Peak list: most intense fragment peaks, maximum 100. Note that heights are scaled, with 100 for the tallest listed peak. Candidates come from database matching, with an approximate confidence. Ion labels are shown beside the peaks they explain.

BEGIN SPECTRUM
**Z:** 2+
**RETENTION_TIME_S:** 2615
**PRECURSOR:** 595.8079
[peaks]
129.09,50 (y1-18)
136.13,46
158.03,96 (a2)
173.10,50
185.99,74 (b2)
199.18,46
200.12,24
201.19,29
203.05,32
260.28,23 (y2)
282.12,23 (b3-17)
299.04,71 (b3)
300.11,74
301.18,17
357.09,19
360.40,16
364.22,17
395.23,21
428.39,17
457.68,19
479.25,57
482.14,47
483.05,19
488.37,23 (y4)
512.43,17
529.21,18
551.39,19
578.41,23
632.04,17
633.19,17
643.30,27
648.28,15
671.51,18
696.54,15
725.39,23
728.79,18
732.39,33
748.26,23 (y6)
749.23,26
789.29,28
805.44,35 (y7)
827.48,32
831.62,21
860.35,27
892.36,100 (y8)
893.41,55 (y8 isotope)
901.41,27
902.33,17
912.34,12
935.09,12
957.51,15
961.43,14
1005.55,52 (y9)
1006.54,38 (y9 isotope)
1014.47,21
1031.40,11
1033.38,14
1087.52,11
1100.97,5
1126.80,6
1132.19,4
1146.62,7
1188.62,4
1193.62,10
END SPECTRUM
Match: NALSGEMVELK, probability 99%
Matched intensity: 37% | Cleavages seen: 6 of 10 | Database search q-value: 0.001 | Organism: Xenopus laevis | Stretches of unproven order: N1-A2, E6-M7, V8-E9, L10-K11

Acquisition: The sample was obtained from Xenopus laevis. The sample: material: egg extract; extract: biotinylated H3.3 N-terminal tail peptide pull-down, streptavidin beads. The protease here was trypsin. Fragmentation: HCD; instrument: Orbitrap Fusion. Expect fragment mass errors of up to 0.5 m/z.